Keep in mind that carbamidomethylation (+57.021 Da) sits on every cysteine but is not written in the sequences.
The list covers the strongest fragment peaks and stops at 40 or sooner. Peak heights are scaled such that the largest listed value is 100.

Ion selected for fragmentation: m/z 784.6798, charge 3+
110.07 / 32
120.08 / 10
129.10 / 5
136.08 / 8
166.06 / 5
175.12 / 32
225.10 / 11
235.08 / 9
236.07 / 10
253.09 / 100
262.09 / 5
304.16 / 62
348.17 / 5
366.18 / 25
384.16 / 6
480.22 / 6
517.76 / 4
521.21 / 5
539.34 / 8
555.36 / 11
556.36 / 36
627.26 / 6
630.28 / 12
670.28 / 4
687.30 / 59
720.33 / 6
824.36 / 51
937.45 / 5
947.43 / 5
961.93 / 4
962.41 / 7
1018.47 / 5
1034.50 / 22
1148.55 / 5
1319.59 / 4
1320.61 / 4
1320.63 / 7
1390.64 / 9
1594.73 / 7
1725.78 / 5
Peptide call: DHINM[Oxidation]MGFAGNNPLHGPNDER
Probability correct: 0.90
Also possible: DHINMM[Oxidation]GFAGNNPLHGPNDER - 0.05
Too few site-determining ions to place the modification firmly.
Formula: C97H146N32O33S2
Monoisotopic mass: 2351.0171 Da
Precursor mass error: +0.2 ppm
Intensity explained: 78%
Fragment ions, assuming the first: 175.12 [y(1)] | 304.16 [y(2)] | 630.28 [y(5)] | 687.30 [y(6)] | 824.36 [y(7)] | 937.45 [y(8)] | 1034.50 [y(9)] | 517.76 [y(9)++] | 1148.55 [y(10)] | 1390.64 [y(13)] | 1594.73 [y(15)] | 1725.78 [y(16)] | 253.09 [b(2)] | 366.18 [b(3)] | 480.22 [b(4)] | 627.26 [b(5)] | 670.28 [y(6)-NH3] | 235.08 [b(2)-H2O] | 348.17 [b(3)-H2O] | 225.10 [a(2)] | 262.09 [internal-NM[Oxidation]] | 110.07 [H immonium] | 120.08 [F immonium]

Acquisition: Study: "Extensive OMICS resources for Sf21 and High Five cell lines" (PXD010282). Species listed for the study: Spodoptera frugiperda and Trichoplusia ni. Sample conditions: strain: Sf21; material: cells; extract: tryptic peptides, high pH reversed-phase prefractionated; method: MaxQuant Andromeda peak list, HCD FTMS. Digest: trypsin. Charge deconvolution was applied to those fragments whose charge was readable.